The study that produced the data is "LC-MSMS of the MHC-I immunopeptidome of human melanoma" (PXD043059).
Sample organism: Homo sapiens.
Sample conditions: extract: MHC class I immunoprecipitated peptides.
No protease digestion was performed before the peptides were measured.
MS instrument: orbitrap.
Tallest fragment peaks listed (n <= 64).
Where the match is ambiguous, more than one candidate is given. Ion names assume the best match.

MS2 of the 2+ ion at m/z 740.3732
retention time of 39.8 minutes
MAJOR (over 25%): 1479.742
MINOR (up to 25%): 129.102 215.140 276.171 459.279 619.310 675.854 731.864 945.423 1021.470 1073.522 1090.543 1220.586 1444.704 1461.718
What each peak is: 459.279 [y4]; 1090.543 [y9]; 619.310 [y10 2+ +F]; 675.854 [y11 2+ +I]; 1021.470 [b8]; 945.423 [y8-NH3]; 1073.522 [y9-NH3]; 1220.586 [y10-NH3]; 215.140 [a2]; 731.864 [parent-NH3 2+]; 1479.742 [parent]
Sequences that fit: {"EIFKMEQDARGR": "90%"}
PTMs: none | Elemental formula: C62H102N20O20S | Monoisotopic mass: 1478.7300 Da | Intensity explained: 83% | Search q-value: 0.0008 | Protein match: Protein APCDD1 (APCDD1, Q8J025) | Measured neutral mass: 1478.732 Da | Order not shown by the fragments: K4-D8, A9-R12